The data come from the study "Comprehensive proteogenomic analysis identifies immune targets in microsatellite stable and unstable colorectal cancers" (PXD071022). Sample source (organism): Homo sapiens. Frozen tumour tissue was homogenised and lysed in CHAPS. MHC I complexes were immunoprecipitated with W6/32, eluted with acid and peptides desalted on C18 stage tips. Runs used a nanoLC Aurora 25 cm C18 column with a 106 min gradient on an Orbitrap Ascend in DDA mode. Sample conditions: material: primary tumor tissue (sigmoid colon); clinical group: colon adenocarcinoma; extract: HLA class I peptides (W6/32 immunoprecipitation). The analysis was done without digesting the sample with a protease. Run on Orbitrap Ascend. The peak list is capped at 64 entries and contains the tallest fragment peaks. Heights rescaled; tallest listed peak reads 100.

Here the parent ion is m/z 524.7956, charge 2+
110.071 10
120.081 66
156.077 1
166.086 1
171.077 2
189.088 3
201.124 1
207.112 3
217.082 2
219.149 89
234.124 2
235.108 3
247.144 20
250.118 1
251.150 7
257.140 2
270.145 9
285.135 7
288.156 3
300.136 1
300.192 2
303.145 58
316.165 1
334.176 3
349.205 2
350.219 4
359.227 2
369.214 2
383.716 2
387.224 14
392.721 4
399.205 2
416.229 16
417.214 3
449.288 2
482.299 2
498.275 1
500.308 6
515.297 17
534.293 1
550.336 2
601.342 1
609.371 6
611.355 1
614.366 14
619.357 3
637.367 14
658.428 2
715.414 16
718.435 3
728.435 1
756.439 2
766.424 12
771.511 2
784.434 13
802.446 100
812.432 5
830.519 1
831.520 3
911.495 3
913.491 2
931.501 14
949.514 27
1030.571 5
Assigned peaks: 166.09 = y1, 303.15 = y2, 416.23 = y3, 515.30 = y4, 614.37 = y5, 715.41 = y6, 802.45 = y7, 949.51 = y8, 247.14 = b2, 334.18 = b3, 534.29 = b5, 285.14 = y2-H2O, 349.21 = y6-H2O++, 784.43 = y7-H2O, 392.72 = y7-H2O++, 931.50 = y8-H2O, 316.17 = b3-H2O, 417.21 = b4-H2O, 728.44 = b7-H2O, 219.15 = a2, 171.08 = internal-ST-H2O, 189.09 = internal-ST, 201.12 = internal-TV, 207.11 = internal-FS-CO, 235.11 = internal-FS, 251.15 = internal-IH, 270.15 = internal-STV-H2O, 288.16 = internal-STV, 300.19 = internal-TVV, 350.22 = internal-VIH, 387.22 = internal-STVV, 449.29 = internal-VVIH, 110.07 = imm. H, 120.08 = imm. F
Rank 1: VFSTVVIHF
Probability: 0.99
Modifications: none; Monoisotopic mass: 1047.5753 Da; Backbone bonds with an ion: 8 of 8; Source protein: 3-hydroxy-3-methylglutaryl-coenzyme A reductase (HMGCR, P04035); Protein positions: 105-113; Species: Homo sapiens; Observed mass: 1047.577 Da; Stretches of unproven order: none